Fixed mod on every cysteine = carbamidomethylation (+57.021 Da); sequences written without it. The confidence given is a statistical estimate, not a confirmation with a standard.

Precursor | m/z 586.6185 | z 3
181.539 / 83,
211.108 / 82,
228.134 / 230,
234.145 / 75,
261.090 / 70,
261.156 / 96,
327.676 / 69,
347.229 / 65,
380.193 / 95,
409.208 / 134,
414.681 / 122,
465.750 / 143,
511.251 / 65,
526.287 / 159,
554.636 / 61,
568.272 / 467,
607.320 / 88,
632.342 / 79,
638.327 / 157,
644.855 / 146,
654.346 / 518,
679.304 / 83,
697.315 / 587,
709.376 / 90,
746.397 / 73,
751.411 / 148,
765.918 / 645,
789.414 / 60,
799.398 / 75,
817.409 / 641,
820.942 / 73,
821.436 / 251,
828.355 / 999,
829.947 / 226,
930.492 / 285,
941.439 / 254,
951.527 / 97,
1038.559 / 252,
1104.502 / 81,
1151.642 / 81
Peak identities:
261.090 → int. ME
261.156 → y2+
414.681 → y7++
511.251 → y4+
526.287 → b5+
568.272 → y5+
654.346 → b6+
679.304 → y6-H2O+
697.315 → y6+
789.414 → a7+
799.398 → b7-H2O+
817.409 → b7+
828.355 → y7+
930.492 → b8+
941.439 → y8+
1104.502 → y9+
ID: PVSLEQYLMEGSYNK, probability 99%
Monoisotopic mass: 1756.8342 Da; Precursor mass error: -0.3 ppm; Intensity explained: 57%; Bond coverage: 8 of 14; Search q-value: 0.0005; From protein: 26S proteasome non-ATPase regulatory subunit 8 (PSMD8, P48556); Position in protein: 229-243; Organism: Homo sapiens; Precursor neutral mass: 1756.834 Da; Specificity: one end was not made by the enzyme

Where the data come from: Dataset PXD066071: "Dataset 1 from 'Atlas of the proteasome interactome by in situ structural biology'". Source species: Homo sapiens. The peptides come from proteins digested with trypsin. Instrument for these spectra: Orbitrap Eclipse.